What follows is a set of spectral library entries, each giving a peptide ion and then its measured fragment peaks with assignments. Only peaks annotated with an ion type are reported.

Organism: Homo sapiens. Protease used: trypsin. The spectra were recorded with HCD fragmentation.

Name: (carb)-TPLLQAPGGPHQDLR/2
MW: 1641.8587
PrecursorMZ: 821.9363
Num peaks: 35
175.1192 82 y1
183.1495 342 internal-PL-CO
200.1033 29 internal-QA
211.1444 468 internal-PL
224.1033 392 b2-H2O
242.1139 130 b2
242.1502 114 internal-LQ
271.1771 20 y2-NH3
288.2035 523 y2
313.1860 42 internal-LQA
324.2288 219 internal-PLL
327.2031 96 a3
355.1982 271 b3
355.2346 23 internal-LLQ
403.2307 46 y3
410.2402 21 internal-LQAP
446.2154 38 internal-PGGPH
452.2873 237 internal-PLLQ
468.2825 54 b4
488.7520 24 y9(2+)
523.3246 95 internal-PLLQA
531.2892 40 y4
574.2742 36 internal-PGGPHQ
668.3485 20 y5
765.4017 65 y6
879.4462 104 y8
959.4721 73 y9-NH3
976.4979 999 y9
1029.5260 26 y10-H2O
1030.5150 27 y10-NH3
1047.5356 344 y10
1157.5834 35 y11-H2O
1158.5698 110 y11-NH3
1175.5935 185 y11
1288.6786 81 y12
Posterior probability: 0.99